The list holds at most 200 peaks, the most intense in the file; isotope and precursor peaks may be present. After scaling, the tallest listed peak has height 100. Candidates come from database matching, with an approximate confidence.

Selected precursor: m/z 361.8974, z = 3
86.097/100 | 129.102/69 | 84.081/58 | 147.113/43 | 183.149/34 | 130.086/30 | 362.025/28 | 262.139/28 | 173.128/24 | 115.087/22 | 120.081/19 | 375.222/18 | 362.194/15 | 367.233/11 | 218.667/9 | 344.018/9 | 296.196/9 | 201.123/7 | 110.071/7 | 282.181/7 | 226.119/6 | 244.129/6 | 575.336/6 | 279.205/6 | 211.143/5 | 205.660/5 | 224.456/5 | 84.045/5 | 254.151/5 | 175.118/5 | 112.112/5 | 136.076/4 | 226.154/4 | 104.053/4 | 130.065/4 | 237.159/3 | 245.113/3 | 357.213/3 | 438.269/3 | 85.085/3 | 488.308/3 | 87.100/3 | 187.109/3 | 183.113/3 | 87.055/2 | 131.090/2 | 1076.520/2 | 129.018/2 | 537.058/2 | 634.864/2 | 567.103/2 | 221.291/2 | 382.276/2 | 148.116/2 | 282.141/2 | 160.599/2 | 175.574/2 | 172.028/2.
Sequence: VKPIASILDK
Match probability: 0.99
Alternative assignments: nothing close
Modifications: none | Molecular formula: C50H90N12O14 | Precursor error: +0.4 ppm | Matched intensity: 58% | Cleavages seen: 5 of 9 | Protein: GTP diphosphokinase (yjbM, A0A0B6AKT3) | Residues: 46-55 | Measured neutral mass: 1082.670 Da
Peaks accounted for: 84.081 (Imm-K-NH3), 85.085 (Imm-K-NH3 M+1), 86.097 (Imm-L/I), 87.100 (Imm-L/I M+1), 129.102 (y1-H2O), 130.086 (y1-NH3), 131.090 (y1-NH3 M+1), 147.113 (y1), 148.116 (y1 M+1), 211.143 (b2-NH3), 244.129 (y2-H2O), 245.113 (y2-NH3), 262.139 (y2), 282.181 (internal PIA), 357.213 (y3-H2O), 375.222 (y3), 488.308 (y4), 575.336 (y5)

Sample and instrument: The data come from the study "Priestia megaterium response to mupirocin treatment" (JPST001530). Taxonomy: Priestia megaterium NBRC 15308 = ATCC 14581. Recorded for this sample: strain: NBRC 15308 (ATCC 14581). Protein digestion was performed with trypsin. Note that the instrument was Q Exactive.